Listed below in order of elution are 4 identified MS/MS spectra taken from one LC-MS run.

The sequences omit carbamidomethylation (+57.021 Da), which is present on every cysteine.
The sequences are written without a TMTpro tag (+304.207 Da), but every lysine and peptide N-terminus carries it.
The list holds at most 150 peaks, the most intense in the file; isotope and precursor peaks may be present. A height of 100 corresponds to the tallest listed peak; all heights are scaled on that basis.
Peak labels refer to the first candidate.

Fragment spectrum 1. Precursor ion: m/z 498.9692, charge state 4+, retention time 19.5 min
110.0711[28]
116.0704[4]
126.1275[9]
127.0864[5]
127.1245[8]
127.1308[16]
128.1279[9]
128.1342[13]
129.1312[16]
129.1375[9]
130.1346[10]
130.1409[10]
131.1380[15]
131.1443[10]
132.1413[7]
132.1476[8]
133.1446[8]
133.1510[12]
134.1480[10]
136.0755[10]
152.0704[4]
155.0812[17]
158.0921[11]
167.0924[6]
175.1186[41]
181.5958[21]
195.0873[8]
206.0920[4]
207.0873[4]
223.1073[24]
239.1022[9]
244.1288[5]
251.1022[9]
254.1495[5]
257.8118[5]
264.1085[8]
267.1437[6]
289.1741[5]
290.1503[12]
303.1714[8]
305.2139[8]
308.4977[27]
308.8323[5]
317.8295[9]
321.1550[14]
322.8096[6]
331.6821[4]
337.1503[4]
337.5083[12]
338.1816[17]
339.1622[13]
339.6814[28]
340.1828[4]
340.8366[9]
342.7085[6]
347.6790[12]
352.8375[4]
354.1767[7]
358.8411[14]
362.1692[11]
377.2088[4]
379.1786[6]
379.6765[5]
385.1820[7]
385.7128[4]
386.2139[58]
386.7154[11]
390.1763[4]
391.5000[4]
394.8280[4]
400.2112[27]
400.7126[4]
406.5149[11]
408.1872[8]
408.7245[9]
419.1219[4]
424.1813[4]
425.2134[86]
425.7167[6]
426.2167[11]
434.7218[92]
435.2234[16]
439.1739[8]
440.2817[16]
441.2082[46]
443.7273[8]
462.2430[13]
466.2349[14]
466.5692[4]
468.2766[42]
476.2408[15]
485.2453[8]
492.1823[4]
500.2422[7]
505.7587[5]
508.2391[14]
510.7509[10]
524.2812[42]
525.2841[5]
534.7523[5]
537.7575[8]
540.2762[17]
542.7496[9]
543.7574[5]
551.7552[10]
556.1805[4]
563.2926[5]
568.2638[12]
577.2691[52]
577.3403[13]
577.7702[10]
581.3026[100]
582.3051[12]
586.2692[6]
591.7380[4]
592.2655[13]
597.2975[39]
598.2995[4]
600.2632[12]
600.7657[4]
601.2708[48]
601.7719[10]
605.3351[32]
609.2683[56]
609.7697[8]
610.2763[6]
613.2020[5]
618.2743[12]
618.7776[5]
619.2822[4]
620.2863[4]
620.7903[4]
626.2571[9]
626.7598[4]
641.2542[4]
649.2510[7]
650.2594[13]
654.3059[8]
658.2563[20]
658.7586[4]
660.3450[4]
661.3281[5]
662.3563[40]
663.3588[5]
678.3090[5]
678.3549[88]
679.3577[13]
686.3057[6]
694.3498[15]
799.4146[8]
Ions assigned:
y1 +R 175.1186
y2 +Y 338.1816
y3 +S 425.2134
y4 +V 524.2812
y5 +G 581.3026
y6 +P 678.3549
y6^2 339.6814
b1 +Y 468.2766
b2 +H 605.3351
b2^2 303.1714
b3 +G 662.3563
b3^2 331.6821
b4 +H 799.4146
b4^2 400.2112
b4^3 267.1437
b5^3 +S[Phospho] 322.8096
b8^2 +M[Oxidation]SD 658.2563
b8^3 439.1739
y1-NH3 158.0921
y2-NH3 321.1550
y3-NH3 408.1872
y5-H2O 563.2926
y6-H2O 660.3450
y6-NH3 661.3281
b5-H3PO4^2 434.7218
b6-H3PO4^2 508.2391
b7-H3PO4^2 551.7552
b7-H2O^2 591.7380
b8-H3PO4^2 609.2683
b8-H2O^2 649.2510
b10-H3PO4^2 686.3057
a1 440.2817
a2 577.3403
int(PG-CO) 127.0864
int(PG) 155.0812
int(HG-CO) 167.0924
int(HG) 195.0873
int(SY-CO) 223.1073
int(GVS) 244.1288
int(SY) 251.1022
int(PGV) 254.1495
immonium H 110.0711
immonium Y 136.0755
cleaved tag 305.2139
tag reporter 126.1275
tag reporter 127.1245
tag reporter 127.1308
tag reporter 128.1279
tag reporter 128.1342
tag reporter 129.1312
tag reporter 129.1375
tag reporter 130.1346
tag reporter 130.1409
tag reporter 131.1380
tag reporter 131.1443
tag reporter 132.1413
tag reporter 132.1476
tag reporter 133.1446
tag reporter 133.1510
tag reporter 134.1480
y6^2 isotope 340.1828
b4^2 isotope 400.7126
y3 isotope 426.2167
b5-H3PO4^2 isotope 435.2234
y4 isotope 525.2841
y5 isotope 582.3051
b8-H3PO4^2 isotope 609.7697
b8-H3PO4^2 2nd isotope 610.2763
b8^2 isotope 658.7586
b3 isotope 663.3588
y6 isotope 679.3577
Proposed peptide: YHGHS[Phospho]M[Oxidation]SDPGVSYR
Posterior probability: 0.85
Could also be: YHGHSM[Oxidation]S[Phospho]DPGVSYR (confidence 0.10)
Taxon: Mus musculus; Measured neutral mass: 1991.848 Da; Order taken from the database: M6-D8

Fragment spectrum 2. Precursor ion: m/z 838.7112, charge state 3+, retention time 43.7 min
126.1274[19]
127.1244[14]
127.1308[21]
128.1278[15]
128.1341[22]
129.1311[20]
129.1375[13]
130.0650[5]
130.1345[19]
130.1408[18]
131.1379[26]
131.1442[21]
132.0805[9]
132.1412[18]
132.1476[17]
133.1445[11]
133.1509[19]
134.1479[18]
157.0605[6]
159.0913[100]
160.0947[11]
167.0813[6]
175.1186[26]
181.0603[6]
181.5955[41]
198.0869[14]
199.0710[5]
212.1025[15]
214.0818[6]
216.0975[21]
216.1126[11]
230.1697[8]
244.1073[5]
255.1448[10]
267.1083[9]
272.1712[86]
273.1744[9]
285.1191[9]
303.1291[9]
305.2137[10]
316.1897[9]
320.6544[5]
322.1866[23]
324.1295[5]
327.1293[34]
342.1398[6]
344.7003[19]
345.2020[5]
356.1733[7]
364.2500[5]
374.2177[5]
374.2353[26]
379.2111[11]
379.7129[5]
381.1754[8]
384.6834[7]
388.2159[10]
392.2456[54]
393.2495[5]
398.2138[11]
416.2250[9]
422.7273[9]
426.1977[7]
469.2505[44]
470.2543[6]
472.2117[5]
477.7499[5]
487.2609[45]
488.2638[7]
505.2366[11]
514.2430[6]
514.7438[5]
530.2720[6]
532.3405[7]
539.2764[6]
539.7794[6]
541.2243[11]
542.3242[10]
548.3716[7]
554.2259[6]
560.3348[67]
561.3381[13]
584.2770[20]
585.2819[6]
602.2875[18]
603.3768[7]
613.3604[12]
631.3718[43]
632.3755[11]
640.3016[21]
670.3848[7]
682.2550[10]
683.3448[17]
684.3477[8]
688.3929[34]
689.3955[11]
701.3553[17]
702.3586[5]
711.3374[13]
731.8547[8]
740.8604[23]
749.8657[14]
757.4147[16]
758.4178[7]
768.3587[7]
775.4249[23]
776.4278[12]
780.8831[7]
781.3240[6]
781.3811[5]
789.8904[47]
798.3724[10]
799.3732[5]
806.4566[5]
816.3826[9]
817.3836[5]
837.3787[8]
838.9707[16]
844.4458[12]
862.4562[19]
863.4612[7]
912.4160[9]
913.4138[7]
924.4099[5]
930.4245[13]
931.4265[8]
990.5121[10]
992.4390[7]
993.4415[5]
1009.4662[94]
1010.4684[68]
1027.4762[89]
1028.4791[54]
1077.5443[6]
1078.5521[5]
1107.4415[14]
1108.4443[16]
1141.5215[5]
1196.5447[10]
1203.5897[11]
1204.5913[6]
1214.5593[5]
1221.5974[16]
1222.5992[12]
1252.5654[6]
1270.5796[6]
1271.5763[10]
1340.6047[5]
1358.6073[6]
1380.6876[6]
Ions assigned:
y1 +R 175.1186
y2 +P 272.1712
y6 682.2550
y7 +V 781.3240
y10 +PND 1107.4415
y10^2 554.2259
b1 +S 392.2456
b3 +PA 560.3348
b4 +A 631.3718
b5 +G 688.3929
b6 +S 775.4249
b7 +S 862.4562
b8 +Q 990.5121
b9 +S 1077.5443
b11 +SG 1221.5974
y2-NH3 255.1448
y4-H3PO4 398.2138
y5-H3PO4 469.2505
y6-H3PO4 584.2770
y7-H3PO4 683.3448
y8-H3PO4 798.3724
y9-H3PO4 912.4160
y10-H3PO4 1009.4662
y10-H3PO4^2 505.2366
y12-H3PO4 1252.5654
b3-H2O 542.3242
b4-H2O 613.3604
b5-H2O 670.3848
b6-H2O 757.4147
b7-H2O 844.4458
b11-H2O 1203.5897
a1 364.2500
a3 532.3405
a4 603.3768
int(SQ-H2O) 198.0869
int(PN) 212.1025
int(SQ) 216.0975
int(GW-CO) 216.1126
int(GW) 244.1073
int(SSQ-H2O) 285.1191
int(SSQ) 303.1291
int(PND) 327.1293
int(PNDV) 426.1977
int(PNDVD) 541.2243
immonium W 159.0913
cleaved tag 305.2137
tag reporter 126.1274
tag reporter 127.1244
tag reporter 127.1308
tag reporter 128.1278
tag reporter 128.1341
tag reporter 129.1311
tag reporter 129.1375
tag reporter 130.1345
tag reporter 130.1408
tag reporter 131.1379
tag reporter 131.1442
tag reporter 132.1412
tag reporter 132.1476
tag reporter 133.1445
tag reporter 133.1509
tag reporter 134.1479
immonium W isotope 160.0947
y2 isotope 273.1744
b1 isotope 393.2495
y5-H3PO4 isotope 470.2543
b3 isotope 561.3381
y6-H3PO4 isotope 585.2819
b4 isotope 632.3755
y7-H3PO4 isotope 684.3477
b5 isotope 689.3955
b6-H2O isotope 758.4178
b6 isotope 776.4278
y8-H3PO4 isotope 799.3732
b7 isotope 863.4612
y9-H3PO4 isotope 913.4138
y10-H3PO4 isotope 1010.4684
b9 isotope 1078.5521
y10 isotope 1108.4443
b11-H2O isotope 1204.5913
b11 isotope 1222.5992
Proposed peptide: SPAAGSSQSSGWPNDVDAGS[Phospho]PR
Posterior probability: 0.95
Measured neutral mass: 2513.112 Da; Order taken from the database: P2-A3, S10-G11, P13-D15, D17-S20

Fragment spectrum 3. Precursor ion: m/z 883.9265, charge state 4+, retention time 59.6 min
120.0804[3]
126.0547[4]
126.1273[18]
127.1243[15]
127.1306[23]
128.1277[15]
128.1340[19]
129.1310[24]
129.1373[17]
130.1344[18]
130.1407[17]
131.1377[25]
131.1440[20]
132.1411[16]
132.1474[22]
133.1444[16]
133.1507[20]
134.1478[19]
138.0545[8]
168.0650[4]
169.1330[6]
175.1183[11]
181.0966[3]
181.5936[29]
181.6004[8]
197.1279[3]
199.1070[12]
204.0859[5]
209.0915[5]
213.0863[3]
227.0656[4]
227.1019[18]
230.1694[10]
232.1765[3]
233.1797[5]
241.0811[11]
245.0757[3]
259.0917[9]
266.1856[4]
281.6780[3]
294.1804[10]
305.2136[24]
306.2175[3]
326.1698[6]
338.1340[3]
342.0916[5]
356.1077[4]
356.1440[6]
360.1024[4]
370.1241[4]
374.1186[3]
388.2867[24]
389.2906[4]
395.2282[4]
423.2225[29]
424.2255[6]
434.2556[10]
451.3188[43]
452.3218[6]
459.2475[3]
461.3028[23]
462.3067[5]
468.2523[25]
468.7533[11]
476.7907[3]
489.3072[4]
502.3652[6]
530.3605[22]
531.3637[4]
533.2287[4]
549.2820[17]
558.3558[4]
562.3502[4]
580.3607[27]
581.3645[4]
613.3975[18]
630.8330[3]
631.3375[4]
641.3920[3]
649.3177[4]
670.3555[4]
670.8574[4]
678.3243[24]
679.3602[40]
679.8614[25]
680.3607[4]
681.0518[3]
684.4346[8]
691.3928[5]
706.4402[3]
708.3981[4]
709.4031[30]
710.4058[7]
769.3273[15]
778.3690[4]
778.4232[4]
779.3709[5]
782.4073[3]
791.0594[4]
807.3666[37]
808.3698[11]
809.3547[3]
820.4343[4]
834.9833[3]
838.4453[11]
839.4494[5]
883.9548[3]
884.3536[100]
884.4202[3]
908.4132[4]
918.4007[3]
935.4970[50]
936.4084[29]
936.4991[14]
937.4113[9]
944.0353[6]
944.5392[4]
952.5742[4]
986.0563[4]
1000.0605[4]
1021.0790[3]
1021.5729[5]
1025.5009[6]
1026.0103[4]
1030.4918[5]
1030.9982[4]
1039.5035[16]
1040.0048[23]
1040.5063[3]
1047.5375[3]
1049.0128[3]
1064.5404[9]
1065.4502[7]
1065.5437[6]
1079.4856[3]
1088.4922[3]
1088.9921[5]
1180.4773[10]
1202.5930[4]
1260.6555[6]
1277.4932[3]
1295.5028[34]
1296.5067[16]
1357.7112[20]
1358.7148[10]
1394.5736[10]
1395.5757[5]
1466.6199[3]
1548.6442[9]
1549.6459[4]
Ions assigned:
y1 +K 451.3188
y2 +E 580.3607
y3 +E 709.4031
y4 +E 838.4453
y5 +P 935.4970
y5^2 468.2523
y6 +E 1064.5404
y8 +PV 1260.6555
y8^2 630.8330
y9 +P 1357.7112
y9^2 679.3602
y11^2 +PK 944.0353
b1 +E 434.2556
b2 +D 549.2820
b3 +E 678.3243
b4 +E 807.3666
b5 +E 936.4084
b6 +E 1065.4502
b7 +D 1180.4773
b8 +D 1295.5028
b9 +V 1394.5736
b13^2 1088.4922
y2-H2O 562.3502
y2-H2O^2 281.6780
y3-H2O 691.3928
y4-H2O 820.4343
y5-H2O^2 459.2475
y9-H2O^2 670.3555
y13-H3PO4^2 1021.0790
b5-H2O 918.4007
b8-H2O 1277.4932
b11-H3PO4 1548.6442
b13-H3PO4^2 1039.5035
b13-H2O^2 1079.4856
a4 779.3709
a5 908.4132
int(PV-CO) 169.1330
int(PV) 197.1279
int(EP-CO) 199.1070
int(EP-H2O) 209.0915
int(DE-H2O) 227.0656
int(EP) 227.1019
int(EE-H2O) 241.0811
int(DE) 245.0757
int(EE) 259.0917
int(PPV) 294.1804
int(PVE) 326.1698
int(EPE-H2O) 338.1340
int(EDD-H2O) 342.0916
int(DEE-H2O) 356.1077
int(EPE) 356.1440
int(EDD) 360.1024
int(DEE) 374.1186
int(PPVE) 423.2225
int(PK-CO) 502.3652
int(PK) 530.3605
int(PPVEPE) 649.3177
int(AT[Phospho]PK) 782.4073
int(PKPPVE) 952.5742
cleaved tag 305.2136
tag reporter 126.1273
tag reporter 127.1243
tag reporter 127.1306
tag reporter 128.1277
tag reporter 128.1340
tag reporter 129.1310
tag reporter 129.1373
tag reporter 130.1344
tag reporter 130.1407
tag reporter 131.1377
tag reporter 131.1440
tag reporter 132.1411
tag reporter 132.1474
tag reporter 133.1444
tag reporter 133.1507
tag reporter 134.1478
cleaved tag isotope 306.2175
int(PPVE) isotope 424.2255
y1 isotope 452.3218
y5^2 isotope 468.7533
int(PK) isotope 531.3637
y2 isotope 581.3645
y8^2 isotope 631.3375
y9-H2O^2 isotope 670.8574
y9^2 isotope 679.8614
y9^2 2nd isotope 680.3607
y3 isotope 710.4058
b4 isotope 808.3698
y4 isotope 839.4494
y5 isotope 936.4991
b5 isotope 937.4113
y11^2 isotope 944.5392
y13-H3PO4^2 isotope 1021.5729
b13-H3PO4^2 isotope 1040.0048
b13-H3PO4^2 2nd isotope 1040.5063
y6 isotope 1065.5437
b13^2 isotope 1088.9921
b8 isotope 1296.5067
y9 isotope 1358.7148
b9 isotope 1395.5757
b11-H3PO4 isotope 1549.6459
Proposed peptide: EDEEEEDDVAT[Phospho]PKPPVEPEEEK
Posterior probability: 0.99
Taxon: Mus musculus; Measured neutral mass: 3531.677 Da; Order taken from the database: A10-T11, P12-K13, P15-V16

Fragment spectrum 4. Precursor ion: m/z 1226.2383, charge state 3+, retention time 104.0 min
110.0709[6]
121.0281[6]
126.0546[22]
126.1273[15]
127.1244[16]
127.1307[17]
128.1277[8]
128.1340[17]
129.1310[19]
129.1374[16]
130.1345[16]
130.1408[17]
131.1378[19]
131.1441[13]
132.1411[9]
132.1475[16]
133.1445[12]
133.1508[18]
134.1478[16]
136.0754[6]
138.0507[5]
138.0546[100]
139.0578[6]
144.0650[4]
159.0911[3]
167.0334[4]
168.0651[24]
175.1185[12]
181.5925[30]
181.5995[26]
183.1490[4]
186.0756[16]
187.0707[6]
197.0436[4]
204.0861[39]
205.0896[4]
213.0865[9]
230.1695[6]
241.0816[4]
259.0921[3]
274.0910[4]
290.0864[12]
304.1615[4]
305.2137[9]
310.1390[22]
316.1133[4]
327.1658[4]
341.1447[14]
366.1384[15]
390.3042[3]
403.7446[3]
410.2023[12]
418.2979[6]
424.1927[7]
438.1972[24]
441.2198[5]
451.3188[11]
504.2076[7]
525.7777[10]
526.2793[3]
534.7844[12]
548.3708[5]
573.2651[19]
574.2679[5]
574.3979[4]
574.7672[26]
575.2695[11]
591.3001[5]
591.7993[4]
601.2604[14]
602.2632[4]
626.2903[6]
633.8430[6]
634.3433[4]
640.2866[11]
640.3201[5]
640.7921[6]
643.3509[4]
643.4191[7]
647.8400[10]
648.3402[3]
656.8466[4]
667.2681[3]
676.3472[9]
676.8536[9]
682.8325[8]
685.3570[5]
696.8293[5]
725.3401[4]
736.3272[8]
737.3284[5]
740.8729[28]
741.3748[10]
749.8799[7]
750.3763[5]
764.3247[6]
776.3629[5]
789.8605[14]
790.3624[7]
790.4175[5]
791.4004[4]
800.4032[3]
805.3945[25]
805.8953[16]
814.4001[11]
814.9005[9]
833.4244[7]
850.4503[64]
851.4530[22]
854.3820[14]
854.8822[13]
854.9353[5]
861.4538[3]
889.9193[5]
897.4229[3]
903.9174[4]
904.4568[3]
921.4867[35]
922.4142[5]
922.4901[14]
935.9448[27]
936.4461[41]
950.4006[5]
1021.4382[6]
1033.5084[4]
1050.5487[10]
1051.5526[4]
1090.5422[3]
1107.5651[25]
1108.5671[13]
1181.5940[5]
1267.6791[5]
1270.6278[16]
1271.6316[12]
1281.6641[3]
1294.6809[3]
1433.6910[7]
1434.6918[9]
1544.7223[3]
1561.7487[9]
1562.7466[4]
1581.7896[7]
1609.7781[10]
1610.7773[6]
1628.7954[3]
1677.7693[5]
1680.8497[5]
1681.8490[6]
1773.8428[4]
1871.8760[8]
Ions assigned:
y1 +R 175.1185
y2 +E 304.1615
y3 +H 441.2198
y5 +AQ 640.3201
y7 +PL 850.4503
y8 +A 921.4867
y9 +W 1107.5651
y10 +Y 1270.6278
y11 +Y 1433.6910
y12 +Q 1561.7487
y14 +PD 1773.8428
y15^2 +P 935.9448
b1 +L 418.2979
b2 +R 574.3979
b4 +S[Phospho]Y 904.4568
b5 +E 1033.5084
b6^2 +D 574.7672
b7^2 +M 640.2866
b8^2 +I 696.8293
b9^2 +G 725.3401
b10^2 +E 789.8605
b11^2 +E 854.3820
b12^2 +V 903.9174
y3-NH3 424.1927
y7-NH3 833.4244
y9-NH3 1090.5422
y12-NH3 1544.7223
b3-H3PO4 643.4191
b4-H3PO4^2 403.7446
b6-H3PO4 1050.5487
b6-H3PO4^2 525.7777
b7-H3PO4 1181.5940
b7-H3PO4^2 591.3001
b8-H3PO4 1294.6809
b8-H3PO4^2 647.8400
b9-H3PO4^2 676.3472
b10-H3PO4^2 740.8729
b11-H3PO4 1609.7781
b11-H3PO4^2 805.3945
b12-H3PO4^2 854.9353
a1 390.3042
int(GE) 187.0707
int(PD) 213.0865
int(EE-H2O) 241.0816
int(EE) 259.0921
int(PPD) 310.1390
int(GEE) 316.1133
int(PDQ) 341.1447
int(PPDQ) 438.1972
int(PDQY) 504.2076
int(PPDQY) 601.2604
int(PDQYY) 667.2681
int(PPDQYY) 764.3247
immonium H 110.0709
immonium Y 136.0754
immonium W 159.0911
cleaved tag 305.2137
tag reporter 126.1273
tag reporter 127.1244
tag reporter 127.1307
tag reporter 128.1277
tag reporter 128.1340
tag reporter 129.1310
tag reporter 129.1374
tag reporter 130.1345
tag reporter 130.1408
tag reporter 131.1378
tag reporter 131.1441
tag reporter 132.1411
tag reporter 132.1475
tag reporter 133.1445
tag reporter 133.1508
tag reporter 134.1478
b6-H3PO4^2 isotope 526.2793
b6^2 isotope 575.2695
b7-H3PO4^2 isotope 591.7993
int(PPDQY) isotope 602.2632
b7^2 isotope 640.7921
b8-H3PO4^2 isotope 648.3402
b9-H3PO4^2 isotope 676.8536
b10-H3PO4^2 isotope 741.3748
b10^2 isotope 790.3624
b11-H3PO4^2 isotope 805.8953
y7 isotope 851.4530
b11^2 isotope 854.8822
y8 isotope 922.4901
y15^2 isotope 936.4461
b6-H3PO4 isotope 1051.5526
y9 isotope 1108.5671
y10 isotope 1271.6316
y11 isotope 1434.6918
y12 isotope 1562.7466
b11-H3PO4 isotope 1610.7773
Proposed peptide: LRS[Phospho]YEDMIGEEVPPDQYYWAPLAQHER
Posterior probability: 0.99
Measured neutral mass: 3675.693 Da; Order taken from the database: S3-Y4, P14-D15, P21-L22, A23-Q24

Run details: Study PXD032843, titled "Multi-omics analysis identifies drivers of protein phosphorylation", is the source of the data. Organism(s): Mus musculus. Sample details: strain: Collaborative Cross strains (mixed in multiplex); material: heart; treatment: fasted 6 hours; extract: Fe-NTA phosphopeptide enrichment; multiplexed samples: male and female mice of 58 Collaborative Cross strains plus pooled reference. The proteins underwent trypsin digestion. The spectra were recorded with HCD fragmentation.